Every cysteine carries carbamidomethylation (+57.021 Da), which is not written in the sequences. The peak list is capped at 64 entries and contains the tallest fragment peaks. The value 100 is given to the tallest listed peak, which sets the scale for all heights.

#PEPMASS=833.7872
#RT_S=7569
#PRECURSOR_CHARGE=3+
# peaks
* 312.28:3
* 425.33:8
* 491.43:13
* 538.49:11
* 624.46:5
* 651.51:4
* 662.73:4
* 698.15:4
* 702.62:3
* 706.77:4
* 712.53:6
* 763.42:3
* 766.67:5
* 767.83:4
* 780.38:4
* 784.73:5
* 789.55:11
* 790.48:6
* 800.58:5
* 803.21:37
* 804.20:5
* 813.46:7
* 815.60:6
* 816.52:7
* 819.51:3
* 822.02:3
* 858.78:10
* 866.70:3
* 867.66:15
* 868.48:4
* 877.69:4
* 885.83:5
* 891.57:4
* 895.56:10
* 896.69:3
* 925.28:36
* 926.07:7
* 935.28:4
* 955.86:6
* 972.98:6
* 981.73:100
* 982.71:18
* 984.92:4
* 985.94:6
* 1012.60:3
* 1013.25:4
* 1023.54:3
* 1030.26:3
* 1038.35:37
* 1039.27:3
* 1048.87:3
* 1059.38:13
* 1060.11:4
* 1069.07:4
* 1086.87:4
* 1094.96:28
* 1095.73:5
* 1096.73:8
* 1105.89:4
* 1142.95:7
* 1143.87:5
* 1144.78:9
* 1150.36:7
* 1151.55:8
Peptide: TPILILDEPLANLDPATGHETLR (99%)
Modifications: none | Elemental formula: C111H183N29O36 | Precursor mass error: +0.7 ppm | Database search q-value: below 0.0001 | Organism: Staphylococcus aureus | Order taken from the database: T1-I3, P9-L10, A11-L13, P15-A16, G18-R23
What each peak is:
712.53: y6
813.46: y7
491.43: y9^2
1096.73: y10
698.15: y13^2
803.21: y15^2
925.28: y17^2
1038.35: y19^2
1094.96: y20^2
312.28: b3
425.33: b4
538.49: b5
651.51: b6
766.67: b7
895.56: b8
1105.89: b10
858.78: y16-H2O^2
867.66: y16^2 or a8
981.73: y9 or y18^2
896.69: b8 13C

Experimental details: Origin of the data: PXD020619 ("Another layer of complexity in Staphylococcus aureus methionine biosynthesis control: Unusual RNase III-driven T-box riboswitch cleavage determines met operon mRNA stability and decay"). Sample source (organism): Staphylococcus aureus subsp. aureus str. Newman. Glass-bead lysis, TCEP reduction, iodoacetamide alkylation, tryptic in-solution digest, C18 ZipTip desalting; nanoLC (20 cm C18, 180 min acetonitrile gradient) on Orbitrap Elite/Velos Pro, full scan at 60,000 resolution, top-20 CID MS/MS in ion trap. The protease here was trypsin. Spectra were acquired by CID fragmentation. Fragment masses are of low resolution, good to about 0.5 m/z.